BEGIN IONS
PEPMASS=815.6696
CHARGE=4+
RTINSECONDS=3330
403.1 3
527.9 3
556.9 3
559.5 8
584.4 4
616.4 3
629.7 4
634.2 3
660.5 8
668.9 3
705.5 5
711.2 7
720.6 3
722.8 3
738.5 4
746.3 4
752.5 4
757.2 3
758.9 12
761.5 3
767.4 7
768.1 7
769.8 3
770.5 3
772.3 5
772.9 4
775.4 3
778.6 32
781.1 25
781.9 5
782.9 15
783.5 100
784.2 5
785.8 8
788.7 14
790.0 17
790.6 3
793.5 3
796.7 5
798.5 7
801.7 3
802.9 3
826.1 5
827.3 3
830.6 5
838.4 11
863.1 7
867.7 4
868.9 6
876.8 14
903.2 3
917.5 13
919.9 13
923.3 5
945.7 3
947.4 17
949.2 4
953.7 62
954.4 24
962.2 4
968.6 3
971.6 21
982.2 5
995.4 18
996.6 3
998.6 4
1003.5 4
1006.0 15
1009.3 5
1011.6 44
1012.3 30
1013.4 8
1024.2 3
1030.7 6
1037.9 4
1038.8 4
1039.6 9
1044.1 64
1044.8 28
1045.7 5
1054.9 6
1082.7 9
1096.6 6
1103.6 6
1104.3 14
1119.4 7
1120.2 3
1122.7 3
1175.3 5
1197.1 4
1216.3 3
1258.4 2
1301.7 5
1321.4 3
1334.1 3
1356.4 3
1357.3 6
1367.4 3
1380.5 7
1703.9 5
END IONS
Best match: MPC(pam)TEDYLSLILNRLC(cam)VLHEKTPVSEK (80%)
Observed mass: 3258.649 Da
Marked peaks:
mz,ion
559.5,y(5)
788.7,y(7)
962.2,y(16)^2
1175.3,y(20)^2
838.4,y(21)^3
876.8,y(22)^3
919.9,y(23)^3
1011.6,y(25)^3
403.1,b(3)
782.9,b(13)^2
1103.6,b(18)^2
947.4,y(24)-H2O^3
917.5,y(8) or b(15)^2

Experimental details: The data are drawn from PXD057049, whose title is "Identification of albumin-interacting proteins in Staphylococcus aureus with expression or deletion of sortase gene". Species of origin: Staphylococcus aureus. The sample: genotype: srtA deletion; treatment: albumin bait; extract: albumin pull-down. The protease used was trypsin. The peptide ions were fragmented by CID; the mass spectrometer was LTQ Orbitrap Elite. The fragment scans are low resolution (about ±0.5 m/z).